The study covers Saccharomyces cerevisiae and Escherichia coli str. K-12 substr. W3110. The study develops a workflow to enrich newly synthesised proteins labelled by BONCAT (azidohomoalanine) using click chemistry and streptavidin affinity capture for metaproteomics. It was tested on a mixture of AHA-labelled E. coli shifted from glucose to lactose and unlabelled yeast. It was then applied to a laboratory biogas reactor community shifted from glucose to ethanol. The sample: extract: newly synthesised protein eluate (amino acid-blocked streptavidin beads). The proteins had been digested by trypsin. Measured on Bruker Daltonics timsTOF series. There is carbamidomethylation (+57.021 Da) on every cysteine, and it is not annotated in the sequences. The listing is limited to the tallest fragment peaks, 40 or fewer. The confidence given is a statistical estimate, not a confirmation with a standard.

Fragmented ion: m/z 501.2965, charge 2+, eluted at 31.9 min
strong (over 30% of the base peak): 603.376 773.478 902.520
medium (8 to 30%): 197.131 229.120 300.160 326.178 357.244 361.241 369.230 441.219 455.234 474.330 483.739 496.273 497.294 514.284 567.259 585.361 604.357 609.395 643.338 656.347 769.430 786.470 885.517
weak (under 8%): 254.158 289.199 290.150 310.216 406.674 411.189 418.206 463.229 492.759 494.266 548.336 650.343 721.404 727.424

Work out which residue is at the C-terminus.
Lysine (K)

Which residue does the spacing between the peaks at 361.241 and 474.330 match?
Observed difference: 113.089. Matching residue: leucine or isoleucine (L/I). Residue mass: 113.084.

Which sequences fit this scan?
  VEGIELTLK - firm

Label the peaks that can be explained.
y7	773.478
y8	902.520
y5	603.376
y5-H2O	585.361
y4	474.330
b2	229.120
y3	361.241

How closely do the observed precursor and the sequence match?
Calc. m/z 501.2975, error -2.0 ppm.

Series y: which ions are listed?
y3, y4, y5, y7 and y8.